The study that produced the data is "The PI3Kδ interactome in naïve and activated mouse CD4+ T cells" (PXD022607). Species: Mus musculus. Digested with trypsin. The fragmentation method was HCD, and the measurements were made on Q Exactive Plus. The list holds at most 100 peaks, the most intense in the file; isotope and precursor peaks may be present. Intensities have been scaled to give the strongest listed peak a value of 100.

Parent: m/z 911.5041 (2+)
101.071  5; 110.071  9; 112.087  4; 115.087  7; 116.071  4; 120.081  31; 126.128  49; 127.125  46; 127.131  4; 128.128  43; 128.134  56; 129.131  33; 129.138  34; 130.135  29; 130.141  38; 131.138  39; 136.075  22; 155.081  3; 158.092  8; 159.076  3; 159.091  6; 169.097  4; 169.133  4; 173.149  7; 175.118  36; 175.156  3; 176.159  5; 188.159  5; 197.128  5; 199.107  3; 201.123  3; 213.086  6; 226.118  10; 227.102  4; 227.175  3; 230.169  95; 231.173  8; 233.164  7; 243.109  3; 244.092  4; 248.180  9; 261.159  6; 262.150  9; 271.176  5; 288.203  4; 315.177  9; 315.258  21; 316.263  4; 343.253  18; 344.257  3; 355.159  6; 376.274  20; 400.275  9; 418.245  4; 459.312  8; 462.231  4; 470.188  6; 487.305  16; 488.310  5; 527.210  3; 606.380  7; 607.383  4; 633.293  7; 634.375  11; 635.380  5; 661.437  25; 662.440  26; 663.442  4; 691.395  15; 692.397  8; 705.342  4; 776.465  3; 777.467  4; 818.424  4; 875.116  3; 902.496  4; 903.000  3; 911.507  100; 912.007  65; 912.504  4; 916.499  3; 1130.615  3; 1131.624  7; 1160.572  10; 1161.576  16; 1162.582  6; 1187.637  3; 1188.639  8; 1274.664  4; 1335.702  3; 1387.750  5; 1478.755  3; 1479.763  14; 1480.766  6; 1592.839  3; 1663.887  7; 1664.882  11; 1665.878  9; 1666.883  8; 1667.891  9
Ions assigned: [(175.118, "y1"), (288.203, "y2"), (661.437, "y5"), (776.465, "y6"), (1131.624, "y9"), (1188.639, "y10"), (1335.702, "y11"), (1479.763, "y13"), (343.253, "b1"), (400.275, "b2"), (487.305, "b3"), (634.375, "b4"), (691.395, "b5"), (1161.576, "b9"), (1274.664, "b10"), (1387.750, "b11"), (158.092, "y1-NH3"), (271.176, "y2-NH3"), (418.245, "y3-NH3"), (315.258, "a1"), (459.312, "a3"), (606.380, "a4"), (902.496, "parent-H2O^2"), (911.507, "parent^2"), (112.087, "imm(R-NH3)"), (120.081, "imm(F)"), (230.169, "cleaved tag"), (126.128, "reporter ion"), (127.125, "reporter ion"), (127.131, "reporter ion"), (128.128, "reporter ion"), (128.134, "reporter ion"), (129.131, "reporter ion"), (129.138, "reporter ion"), (130.135, "reporter ion"), (130.141, "reporter ion"), (131.138, "reporter ion"), (231.173, "cleaved tag 13C"), (316.263, "a1 13C"), (344.257, "b1 13C"), (488.310, "b3 13C"), (607.383, "a4 13C"), (635.380, "b4 13C"), (692.397, "b5 13C"), (903.000, "parent-H2O^2 13C"), (912.007, "parent^2 13C"), (912.504, "parent^2 13C2"), (1162.582, "b9 13C"), (1480.766, "y13 13C")]
Possible identities: {"(+229.16)-IGSFGPQ(+0.98)EDLLFLR": 0.70, "(+229.16)-IGSFGPQEDLLFLR at M+1": 0.15}
Species: Mus musculus